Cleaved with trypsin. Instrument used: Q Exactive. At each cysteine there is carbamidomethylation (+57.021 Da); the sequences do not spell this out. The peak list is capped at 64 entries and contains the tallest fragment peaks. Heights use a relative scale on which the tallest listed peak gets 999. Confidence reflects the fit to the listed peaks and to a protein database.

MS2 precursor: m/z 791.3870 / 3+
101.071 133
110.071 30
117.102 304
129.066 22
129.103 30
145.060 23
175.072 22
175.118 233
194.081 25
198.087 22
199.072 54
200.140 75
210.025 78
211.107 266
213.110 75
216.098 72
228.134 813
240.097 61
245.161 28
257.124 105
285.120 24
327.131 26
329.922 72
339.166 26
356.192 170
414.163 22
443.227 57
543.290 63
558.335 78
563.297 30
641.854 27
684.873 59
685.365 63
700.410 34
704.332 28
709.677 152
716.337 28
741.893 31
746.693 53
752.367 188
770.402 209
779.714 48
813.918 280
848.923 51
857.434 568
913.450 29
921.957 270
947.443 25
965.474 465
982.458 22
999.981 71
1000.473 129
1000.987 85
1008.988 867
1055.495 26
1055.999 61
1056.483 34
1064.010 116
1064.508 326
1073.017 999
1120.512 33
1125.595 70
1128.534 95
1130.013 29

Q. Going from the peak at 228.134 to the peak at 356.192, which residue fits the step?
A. Taking the difference yields 128.058, in agreement with glutamine (Q), residue mass 128.059.

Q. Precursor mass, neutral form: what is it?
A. The expression (m/z − 1.00728) × 3 evaluates to 2371.139 Da.

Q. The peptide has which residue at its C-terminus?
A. Arginine, i.e. R.

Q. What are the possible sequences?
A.
1. VQQSSESSGNSRPQAEAAPGTKR (confidence 99%)

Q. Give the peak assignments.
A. 101.07 = imm. Q | 145.06 = internal SG | 175.07 = internal SS | 175.12 = y1 | 198.09 = internal QS-H2O | 200.14 = a2 | 211.11 = b2-NH3 | 216.10 = internal QS | 228.13 = b2 | 257.12 = internal QQ | 339.17 = b3-NH3 | 356.19 = b3 | 443.23 = b4 | 558.34 = y5 | 563.30 = y11^2+ | 684.87 = y13^2+ | 700.41 = y7 | 741.89 = y14^2+ | 770.40 = y15^2+ | 813.92 = y16^2+ | 848.92 = y17-NH3^2+ | 857.43 = y17^2+ | 913.45 = y18-NH3^2+ | 921.96 = y18^2+ | 947.44 = b19-H2O^2+ | 965.47 = y19^2+ | 999.98 = y20-H2O^2+ | 1000.47 = y20-NH3^2+ | 1008.99 = y20^2+ | 1064.01 = y21-H2O^2+ | 1064.51 = y21-NH3^2+ | 1073.02 = y21^2+ | 1125.60 = y11 | 1128.53 = y22-NH3^2+

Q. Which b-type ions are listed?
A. b2, b3 and b4.